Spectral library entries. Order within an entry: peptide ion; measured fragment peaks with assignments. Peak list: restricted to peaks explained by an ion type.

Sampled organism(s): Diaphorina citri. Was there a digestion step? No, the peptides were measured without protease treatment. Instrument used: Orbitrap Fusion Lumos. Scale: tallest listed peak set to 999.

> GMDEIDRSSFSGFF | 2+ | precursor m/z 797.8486
```
120.081: I = 999 imm(F)
161.074: I = 92 a2
166.086: I = 240 y1
177.102: I = 117 int(GF-CO)
189.069: I = 60 b2
205.097: I = 92 int(GF)
245.076: I = 96 int(DE)
292.128: I = 118 int(FSG)
304.095: I = 80 b3
313.154: I = 228 y2
817.349: I = 67 b7
934.440: I = 52 y8
991.406: I = 89 b9
1049.461: I = 152 y9
1110.478: I = 97 a10
1138.478: I = 215 b10
1162.556: I = 91 y10
1225.510: I = 166 b11
1254.531: I = 59 a12
1264.519: I = 51 b12-H2O
1282.536: I = 579 b12
1401.604: I = 55 a13
1406.623: I = 74 y12
1429.599: I = 125 b13
```
Conf.: 99%

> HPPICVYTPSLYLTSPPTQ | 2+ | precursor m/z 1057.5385
```
110.071: I = 48 imm(H)
136.076: I = 72 imm(Y)
147.077: I = 36 y1
235.119: I = 32 b2
248.124: I = 35 y2
296.161: I = 63 int(PPT)
345.178: I = 124 y3
424.219: I = 31 y4-H2O
425.209: I = 38 y4-NH3
442.230: I = 999 y4
529.265: I = 76 y5
893.437: I = 37 b8-H2O
911.447: I = 68 b8
1095.534: I = 31 b10
1208.622: I = 59 b11
1654.832: I = 55 b15-H2O
1655.839: I = 85 b15-H2O isotope
1672.847: I = 69 b15
1673.841: I = 81 b15 isotope
```
Conf.: 99%

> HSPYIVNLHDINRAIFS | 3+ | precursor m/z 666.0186
```
110.071: I = 832 imm(H)
120.081: I = 181 imm(F)
136.076: I = 430 imm(Y)
185.092: I = 60 int(SP)
197.103: I = 208 a2
225.098: I = 999 b2
233.128: I = 84 int(PY-CO)
253.118: I = 96 y2
261.123: I = 214 int(PY)
348.155: I = 140 int(SPY)
374.207: I = 167 int(PYI)
536.780: I = 150 y9 2+
576.311: I = 77 y5-NH3
580.289: I = 79 b5-H2O
587.322: I = 55 int(PYIVN)
598.298: I = 96 b5
660.015: I = 268 parent-H2O 3+
660.349: I = 388 parent-NH3 3+
699.879: I = 62 y12 2+
707.381: I = 92 y6
756.421: I = 57 y13 2+
793.402: I = 65 b7-H2O
811.413: I = 90 b7
820.465: I = 219 y7
863.465: I = 64 b15-H2O 2+
877.967: I = 103 y15-NH3 2+
886.477: I = 453 y15 2+
906.486: I = 91 b8-H2O
924.497: I = 88 b8
929.995: I = 107 y16 2+
935.494: I = 448 y8
1072.552: I = 347 y9
1185.637: I = 92 y10
1299.682: I = 157 y11
1398.749: I = 101 y12
```
Conf.: 99%

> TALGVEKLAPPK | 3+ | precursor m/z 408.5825
```
102.055: I = 33 imm(E)
129.102: I = 416 y1-H2O
130.086: I = 36 y1-NH3
141.102: I = 28 int(AP-CO)
145.097: I = 900 a2
147.113: I = 90 y1
155.081: I = 36 b2-H2O
157.097: I = 60 int(GV)
157.133: I = 193 int(AL-CO)
169.097: I = 51 int(AP)
171.113: I = 81 y3 2+
173.092: I = 377 b2
185.128: I = 79 int(AL)
195.112: I = 33 int(PP)
226.154: I = 88 y2-H2O
240.134: I = 116 int(EK-H2O)
242.150: I = 61 int(ALG)
244.165: I = 378 y2
258.144: I = 41 int(EK)
270.181: I = 41 int(LGV)
286.139: I = 33 int(GVE)
313.224: I = 53 int(KLA)
323.207: I = 107 y3-H2O
341.217: I = 999 y3
371.228: I = 28 int(EKL)
382.737: I = 32 y7-H2O 2+
391.741: I = 27 y7 2+
399.223: I = 45 int(LGVE)
412.254: I = 170 y4
424.257: I = 31 b5-H2O
441.276: I = 51 y8 2+
442.265: I = 53 b5
469.786: I = 273 y9 2+
525.339: I = 77 y5
526.331: I = 170 y10 2+
561.848: I = 47 y11 2+
653.435: I = 115 y6
764.465: I = 31 y7-H2O
782.476: I = 262 y7
881.547: I = 43 y8
938.566: I = 202 y9
```
Conf.: 99%